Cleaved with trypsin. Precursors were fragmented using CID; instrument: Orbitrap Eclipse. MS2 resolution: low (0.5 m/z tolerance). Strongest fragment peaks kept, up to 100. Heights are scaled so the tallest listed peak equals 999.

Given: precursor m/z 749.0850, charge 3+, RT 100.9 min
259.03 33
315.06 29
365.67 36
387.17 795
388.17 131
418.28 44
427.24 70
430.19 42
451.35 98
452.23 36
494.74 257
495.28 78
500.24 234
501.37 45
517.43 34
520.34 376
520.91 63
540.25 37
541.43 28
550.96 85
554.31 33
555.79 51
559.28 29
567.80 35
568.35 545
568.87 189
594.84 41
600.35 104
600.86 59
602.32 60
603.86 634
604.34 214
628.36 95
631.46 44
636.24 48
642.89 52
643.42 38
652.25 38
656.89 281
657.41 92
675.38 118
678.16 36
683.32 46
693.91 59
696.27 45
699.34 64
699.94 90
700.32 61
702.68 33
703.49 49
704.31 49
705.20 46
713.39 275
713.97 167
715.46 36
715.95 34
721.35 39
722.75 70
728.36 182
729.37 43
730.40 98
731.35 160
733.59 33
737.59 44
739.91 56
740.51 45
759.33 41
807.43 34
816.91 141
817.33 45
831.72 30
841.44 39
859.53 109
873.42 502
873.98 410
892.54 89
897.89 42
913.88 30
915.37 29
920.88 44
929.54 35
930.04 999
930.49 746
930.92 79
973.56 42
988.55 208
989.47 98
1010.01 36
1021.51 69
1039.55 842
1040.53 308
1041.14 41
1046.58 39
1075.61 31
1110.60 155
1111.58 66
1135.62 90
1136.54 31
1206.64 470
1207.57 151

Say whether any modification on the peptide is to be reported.
Modified: yes (a TMTpro tag on the N-terminus).

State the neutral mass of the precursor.
2244.233 Da. Working: subtract the proton mass 1.00728 from the m/z, then multiply by 3.

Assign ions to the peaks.
387.17 -> y3; 500.24 -> y4; 728.36 -> y6; 1039.55 -> y9; 520.34 -> y9^2; 1110.60 -> y10; 555.79 -> y10^2; 418.28 -> b1; 517.43 -> b2; 631.46 -> b4; 730.40 -> b5; 859.53 -> b6; 988.55 -> b7; 494.74 -> b7^2; 1135.62 -> b8; 568.35 -> b8^2; 1206.64 -> b9; 603.86 -> b9^2; 816.91 -> b13^2; 873.42 -> b14^2; 930.04 -> b15^2; 388.17 -> y3 isotope; 501.37 -> y4 isotope; 729.37 -> y6 isotope; 989.47 -> b7 isotope; 1040.53 -> y9 isotope; 1111.58 -> y10 isotope; 1136.54 -> b8 isotope; 1207.57 -> b9 isotope

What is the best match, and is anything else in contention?
1) (tmtpro)-LVGGVEEFAPTLDLLPDR [confident, 99%]